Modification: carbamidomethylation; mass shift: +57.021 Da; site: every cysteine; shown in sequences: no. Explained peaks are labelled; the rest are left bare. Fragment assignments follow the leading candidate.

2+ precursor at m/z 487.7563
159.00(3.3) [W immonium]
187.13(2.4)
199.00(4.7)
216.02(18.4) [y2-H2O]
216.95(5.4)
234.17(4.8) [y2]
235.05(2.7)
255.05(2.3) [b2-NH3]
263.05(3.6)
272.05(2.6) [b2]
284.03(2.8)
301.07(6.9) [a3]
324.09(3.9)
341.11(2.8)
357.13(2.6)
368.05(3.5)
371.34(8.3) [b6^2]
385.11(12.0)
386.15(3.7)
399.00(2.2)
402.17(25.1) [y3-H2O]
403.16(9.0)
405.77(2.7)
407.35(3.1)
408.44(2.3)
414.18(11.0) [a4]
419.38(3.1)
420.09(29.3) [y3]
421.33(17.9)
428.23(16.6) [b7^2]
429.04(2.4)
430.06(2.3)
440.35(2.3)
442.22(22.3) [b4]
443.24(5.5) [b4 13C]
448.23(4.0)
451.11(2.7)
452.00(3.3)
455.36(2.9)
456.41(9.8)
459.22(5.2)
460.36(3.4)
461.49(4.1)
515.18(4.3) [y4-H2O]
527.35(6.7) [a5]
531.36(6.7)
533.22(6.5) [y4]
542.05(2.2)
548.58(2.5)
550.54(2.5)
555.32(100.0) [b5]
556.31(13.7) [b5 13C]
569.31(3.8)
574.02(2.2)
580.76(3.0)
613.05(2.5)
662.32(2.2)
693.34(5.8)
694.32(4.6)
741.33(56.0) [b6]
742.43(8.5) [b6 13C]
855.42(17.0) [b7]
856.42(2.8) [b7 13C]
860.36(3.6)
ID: DRGLIWNT
Estimated probability: 99%
Other possibilities: -
Elemental formula: C43H67N13O13
Mass error: -0.1 ppm
Source protein: Probable succinate dehydrogenase [ubiquinone] flavoprotein subunit, mitochondrial (sdh1, Q9UTJ7)
Taxon: Schizosaccharomyces pombe
Order not shown by the fragments: D1-R2, G3-L4

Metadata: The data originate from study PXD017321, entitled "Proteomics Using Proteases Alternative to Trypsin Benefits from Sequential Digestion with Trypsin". Species of origin: Schizosaccharomyces pombe OY26. Instrument: LTQ Orbitrap Elite; fragmentation: CID. Fragment masses are of low resolution, good to about 0.5 m/z.